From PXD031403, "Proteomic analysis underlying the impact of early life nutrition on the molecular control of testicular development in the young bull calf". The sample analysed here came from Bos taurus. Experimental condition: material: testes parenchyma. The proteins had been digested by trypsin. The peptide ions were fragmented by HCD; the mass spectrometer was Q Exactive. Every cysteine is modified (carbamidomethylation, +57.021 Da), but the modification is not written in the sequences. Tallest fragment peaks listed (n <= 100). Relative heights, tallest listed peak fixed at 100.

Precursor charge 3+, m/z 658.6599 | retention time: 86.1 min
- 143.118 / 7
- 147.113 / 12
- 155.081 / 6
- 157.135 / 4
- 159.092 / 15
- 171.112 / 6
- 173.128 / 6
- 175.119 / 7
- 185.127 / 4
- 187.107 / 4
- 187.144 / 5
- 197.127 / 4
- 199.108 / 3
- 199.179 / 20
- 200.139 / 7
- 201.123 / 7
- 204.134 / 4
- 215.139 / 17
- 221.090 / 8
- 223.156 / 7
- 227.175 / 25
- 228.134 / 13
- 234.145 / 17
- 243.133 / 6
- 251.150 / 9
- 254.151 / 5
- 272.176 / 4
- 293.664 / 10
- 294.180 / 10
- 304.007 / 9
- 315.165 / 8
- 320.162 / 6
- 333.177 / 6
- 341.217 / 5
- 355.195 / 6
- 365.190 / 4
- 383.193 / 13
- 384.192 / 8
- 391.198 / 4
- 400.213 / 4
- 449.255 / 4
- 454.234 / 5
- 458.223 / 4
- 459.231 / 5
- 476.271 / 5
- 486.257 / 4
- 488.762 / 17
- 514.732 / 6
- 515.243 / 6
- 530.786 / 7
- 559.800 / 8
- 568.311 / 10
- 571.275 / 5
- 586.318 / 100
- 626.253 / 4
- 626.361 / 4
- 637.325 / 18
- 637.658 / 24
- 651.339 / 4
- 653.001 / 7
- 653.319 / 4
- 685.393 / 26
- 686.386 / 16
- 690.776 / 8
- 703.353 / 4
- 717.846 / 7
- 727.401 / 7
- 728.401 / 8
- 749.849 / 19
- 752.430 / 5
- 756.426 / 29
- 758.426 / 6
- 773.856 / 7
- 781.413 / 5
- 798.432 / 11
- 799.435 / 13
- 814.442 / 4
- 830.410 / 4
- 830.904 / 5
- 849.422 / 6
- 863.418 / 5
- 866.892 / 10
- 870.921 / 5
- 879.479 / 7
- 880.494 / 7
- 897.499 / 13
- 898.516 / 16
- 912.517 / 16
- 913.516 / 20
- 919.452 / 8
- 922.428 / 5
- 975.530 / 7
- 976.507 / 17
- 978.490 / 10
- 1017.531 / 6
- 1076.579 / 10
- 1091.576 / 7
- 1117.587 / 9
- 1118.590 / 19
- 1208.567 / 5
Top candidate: HLM[Oxidation]RPDFDLLEDIESK (0.90)
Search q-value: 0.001
From protein: X-ray repair cross-complementing protein 5 (XRCC5, A0AAA9T9H6)
Peak labels:
| m/z | ion |
|---|---|
| 637.658 | prec-CH4SO 3+ iso1 |
| 749.849 | b12 2+ |
| 637.325 | prec-CH4SO 3+ |
| 234.145 | y2 |
| 147.113 | y1 |
| 251.150 | b2 |
| 223.156 | a2 |
| 514.732 | b8 2+ |
| 476.271 | y4 |
| 571.275 | b9 2+ |
| 870.921 | b14 2+ |
| 651.339 | b5 |
| 653.319 | y11-H2O 2+ |